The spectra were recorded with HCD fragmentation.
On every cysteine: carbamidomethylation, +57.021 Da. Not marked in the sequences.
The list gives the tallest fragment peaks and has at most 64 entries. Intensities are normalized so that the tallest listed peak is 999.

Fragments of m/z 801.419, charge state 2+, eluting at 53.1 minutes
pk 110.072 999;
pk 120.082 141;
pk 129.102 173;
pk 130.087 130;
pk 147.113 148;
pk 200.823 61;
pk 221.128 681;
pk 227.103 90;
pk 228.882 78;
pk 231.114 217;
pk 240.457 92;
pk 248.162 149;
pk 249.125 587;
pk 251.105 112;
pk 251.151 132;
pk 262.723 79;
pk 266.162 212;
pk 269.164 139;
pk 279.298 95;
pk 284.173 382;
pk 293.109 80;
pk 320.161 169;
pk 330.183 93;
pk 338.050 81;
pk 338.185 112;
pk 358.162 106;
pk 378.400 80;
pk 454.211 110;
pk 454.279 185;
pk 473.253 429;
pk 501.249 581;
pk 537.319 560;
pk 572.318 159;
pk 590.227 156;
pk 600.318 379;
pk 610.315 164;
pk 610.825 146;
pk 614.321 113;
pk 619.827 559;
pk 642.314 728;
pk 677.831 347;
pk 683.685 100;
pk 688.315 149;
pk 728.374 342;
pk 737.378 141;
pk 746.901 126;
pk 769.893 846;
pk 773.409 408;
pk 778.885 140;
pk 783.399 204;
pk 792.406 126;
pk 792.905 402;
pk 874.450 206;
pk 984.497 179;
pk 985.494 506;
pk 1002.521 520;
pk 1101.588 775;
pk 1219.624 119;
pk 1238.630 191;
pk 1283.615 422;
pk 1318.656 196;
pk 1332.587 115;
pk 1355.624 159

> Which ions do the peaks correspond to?
147.113: y1 +K
284.173: y2 +H
454.279: y4 +GL
874.450: y7 +SWF
1002.521: y8 +Q
1101.588: y9 +V
619.827: y10(2+) +H
251.105: b2 +YS
501.249: b4 +LH
600.318: b5 +V
728.374: b6 +Q
1318.656: b11
129.102: y1-18
130.087: y1-17
266.162: y2-18
984.497: y8-18
985.494: y8-17
610.825: y10-18(2+)
473.253: a4
572.318: a5
792.406: precursor-18(2+)
792.905: precursor-17(2+)
251.151: LH internal
338.185: SLH internal
110.072: immonium H
120.082: immonium F

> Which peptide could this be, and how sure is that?
YSLHVQSWFGLHK (0.99)

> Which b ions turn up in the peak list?
b2, b4, b5, b6 and b11.

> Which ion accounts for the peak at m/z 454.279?
m/z 454.279 is labelled y4, which refers to the last 4 residues (GLHK), charge 1+.